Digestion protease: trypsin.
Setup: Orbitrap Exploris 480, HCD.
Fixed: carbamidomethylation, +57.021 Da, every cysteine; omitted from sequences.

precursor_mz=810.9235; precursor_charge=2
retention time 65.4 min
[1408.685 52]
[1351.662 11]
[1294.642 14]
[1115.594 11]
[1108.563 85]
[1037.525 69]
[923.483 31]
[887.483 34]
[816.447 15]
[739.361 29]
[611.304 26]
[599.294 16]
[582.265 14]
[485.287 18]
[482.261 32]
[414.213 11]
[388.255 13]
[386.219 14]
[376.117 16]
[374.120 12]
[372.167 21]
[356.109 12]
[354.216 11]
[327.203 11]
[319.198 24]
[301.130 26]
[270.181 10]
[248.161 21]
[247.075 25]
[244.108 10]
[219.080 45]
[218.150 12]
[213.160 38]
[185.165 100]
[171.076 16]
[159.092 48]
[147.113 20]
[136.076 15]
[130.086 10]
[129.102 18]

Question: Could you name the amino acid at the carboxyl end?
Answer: Lysine, symbol K.

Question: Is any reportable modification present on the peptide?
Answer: No reportable modification.

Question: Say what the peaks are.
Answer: [(129.102, "y1-18"), (130.086, "y1-17"), (136.076, "imm. Y"), (147.113, "y1"), (159.092, "imm. W"), (185.165, "a2"), (213.160, "b2"), (244.108, "internal GW"), (248.161, "y2"), (270.181, "b3"), (301.130, "internal GGW"), (319.198, "y3"), (327.203, "b4"), (372.167, "internal WAN"), (414.213, "internal LGGW"), (482.261, "y4"), (611.304, "y5"), (739.361, "y6"), (923.483, "y8"), (1037.525, "y9"), (1108.563, "y10"), (1294.642, "y11"), (1351.662, "y12"), (1408.685, "y13")]

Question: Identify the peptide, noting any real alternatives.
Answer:
1. VLGGWANIAQEYATK, 99%
Probable co-eluting peptide: DMEEDIAEAEVAVAK (2+, m/z 810.38): y2 218.150, b2 247.075, b3 376.117, y4 388.255, y8 816.447, y9 887.483, y11 1115.594